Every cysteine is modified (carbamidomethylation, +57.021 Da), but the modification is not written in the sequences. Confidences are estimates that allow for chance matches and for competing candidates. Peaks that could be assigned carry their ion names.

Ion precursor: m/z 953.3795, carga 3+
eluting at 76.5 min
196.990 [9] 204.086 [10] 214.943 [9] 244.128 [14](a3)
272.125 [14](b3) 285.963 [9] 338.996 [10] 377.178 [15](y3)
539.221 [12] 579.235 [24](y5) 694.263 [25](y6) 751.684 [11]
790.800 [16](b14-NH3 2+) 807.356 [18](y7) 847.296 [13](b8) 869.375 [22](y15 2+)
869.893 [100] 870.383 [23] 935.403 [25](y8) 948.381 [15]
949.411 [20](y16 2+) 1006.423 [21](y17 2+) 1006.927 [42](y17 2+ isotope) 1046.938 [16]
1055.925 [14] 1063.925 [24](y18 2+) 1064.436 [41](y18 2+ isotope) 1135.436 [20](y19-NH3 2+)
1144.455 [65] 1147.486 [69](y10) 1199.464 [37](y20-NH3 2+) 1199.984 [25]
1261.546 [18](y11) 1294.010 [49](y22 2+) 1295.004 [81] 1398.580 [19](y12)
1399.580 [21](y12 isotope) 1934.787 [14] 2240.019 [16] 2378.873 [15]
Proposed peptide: DGVGDQCDNCPLEHNPDQLDSDSDR (firm)
Mods: only the fixed ones | Formula: C110H168N36O50S2 | Precursor mass error: +0.5 ppm | Cleavages seen: 13 of 24 | Taxon: Homo sapiens | Observed mass: 2857.117 Da | Order not fixed by the main ion series: D1-V3, G4-C7, P11-E13, P16-D17, S21-D22, S23-R25

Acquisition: The biological source of the sample is Homo sapiens. Sample details: strain: OVCAR433; material: exosomes from cell culture; health: epithelial ovarian cancer; method: Q Exactive LC-MS/MS. The peptide ions were fragmented by HCD.